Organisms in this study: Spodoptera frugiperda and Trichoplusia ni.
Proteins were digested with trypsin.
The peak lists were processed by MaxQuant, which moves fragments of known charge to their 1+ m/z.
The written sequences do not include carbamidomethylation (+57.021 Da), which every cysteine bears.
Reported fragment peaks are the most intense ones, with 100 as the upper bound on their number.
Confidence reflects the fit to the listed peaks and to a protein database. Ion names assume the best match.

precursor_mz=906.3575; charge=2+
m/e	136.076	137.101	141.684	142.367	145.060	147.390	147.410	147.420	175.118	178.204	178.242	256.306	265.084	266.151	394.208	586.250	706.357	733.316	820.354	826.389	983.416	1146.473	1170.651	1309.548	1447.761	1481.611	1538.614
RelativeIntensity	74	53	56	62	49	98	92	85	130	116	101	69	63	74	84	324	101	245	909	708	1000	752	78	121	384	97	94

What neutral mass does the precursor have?
A neutral mass of 1810.700 Da follows from (m/z − 1.00728) × 2.

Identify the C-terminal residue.
Residue: arginine (R).

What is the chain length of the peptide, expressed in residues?
16 residues long.

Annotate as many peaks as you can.
175.118 -> y1 +R, 586.250 -> y5, 733.316 -> y6 +F, 820.354 -> y7 +S, 983.416 -> y8 +Y, 1146.473 -> y9 +Y, 1309.548 -> y10 +Y, 1481.611 -> y12 +GD, 1538.614 -> y13 +G, 145.060 -> b2 +GS, 136.076 -> imm(Y)

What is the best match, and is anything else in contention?
GSEGGDYYYSFGGCHR
Certainty: near certain

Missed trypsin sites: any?
The peptide contains none.

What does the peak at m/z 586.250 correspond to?
m/z 586.250 corresponds to y5, i.e. the last 5 residues (GGCHR), charge 1+.